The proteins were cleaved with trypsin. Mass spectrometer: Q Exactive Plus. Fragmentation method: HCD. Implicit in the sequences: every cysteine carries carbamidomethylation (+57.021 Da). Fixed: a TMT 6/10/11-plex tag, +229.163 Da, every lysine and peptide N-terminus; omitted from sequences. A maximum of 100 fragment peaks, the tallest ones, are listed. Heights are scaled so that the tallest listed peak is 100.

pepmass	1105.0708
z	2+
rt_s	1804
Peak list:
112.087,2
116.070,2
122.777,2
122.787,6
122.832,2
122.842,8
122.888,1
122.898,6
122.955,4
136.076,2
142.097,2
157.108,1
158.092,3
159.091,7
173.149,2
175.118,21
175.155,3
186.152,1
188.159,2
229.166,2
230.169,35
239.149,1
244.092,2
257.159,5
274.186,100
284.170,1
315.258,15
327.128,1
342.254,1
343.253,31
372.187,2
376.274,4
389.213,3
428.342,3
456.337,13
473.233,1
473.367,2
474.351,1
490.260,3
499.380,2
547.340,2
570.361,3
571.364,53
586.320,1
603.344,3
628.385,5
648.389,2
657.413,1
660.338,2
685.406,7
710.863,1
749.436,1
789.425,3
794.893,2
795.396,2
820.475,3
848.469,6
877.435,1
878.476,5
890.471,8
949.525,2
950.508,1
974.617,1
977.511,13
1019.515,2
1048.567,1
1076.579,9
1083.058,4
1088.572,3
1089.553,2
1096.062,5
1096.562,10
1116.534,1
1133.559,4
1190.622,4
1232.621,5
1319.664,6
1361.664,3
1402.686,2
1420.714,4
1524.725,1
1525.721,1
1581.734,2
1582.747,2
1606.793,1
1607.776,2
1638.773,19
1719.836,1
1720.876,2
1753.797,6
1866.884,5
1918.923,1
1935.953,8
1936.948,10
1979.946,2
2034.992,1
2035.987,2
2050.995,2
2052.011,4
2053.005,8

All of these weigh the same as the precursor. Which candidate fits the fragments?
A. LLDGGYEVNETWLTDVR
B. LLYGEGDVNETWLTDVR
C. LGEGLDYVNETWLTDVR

Best fit: A
Matches (b and y ions) = 28 for A, 22 for B and 20 for C.

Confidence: 0.99
Marked peaks: 112.087 -> imm(R-NH3), 136.076 -> imm(Y), 157.108 -> y1-H2O, 158.092 -> y1-NH3, 159.091 -> imm(W), 175.118 -> y1, 230.169 -> tag ion, 244.092 -> NE internal, 257.159 -> y2-NH3, 274.186 -> y2, 315.258 -> a1, 343.253 -> b1, 372.187 -> y3-NH3, 389.213 -> y3, 428.342 -> a2, 456.337 -> b2, 473.233 -> y4-NH3, 490.260 -> y4, 571.364 -> b3, 586.320 -> y5-NH3, 603.344 -> y5, 628.385 -> b4, 657.413 -> a5, 685.406 -> b5, 789.425 -> y6, 820.475 -> a6, 848.469 -> b6, 890.471 -> y7, 977.511 -> b7, 1019.515 -> y8, 1076.579 -> b8, 1096.062 -> p-H2O++, 1096.562 -> p-NH3++, 1116.534 -> y9-NH3, 1133.559 -> y9, 1190.622 -> b9, 1232.621 -> y10, 1319.664 -> b10, 1361.664 -> y11, 1420.714 -> b11, 1524.725 -> y12, 1525.721 -> y12 iso1, 1606.793 -> b12, 1638.773 -> y14, 1753.797 -> y15, 1866.884 -> y16, 1918.923 -> b15-NH3, 1935.953 -> b15, 1936.948 -> b15 iso1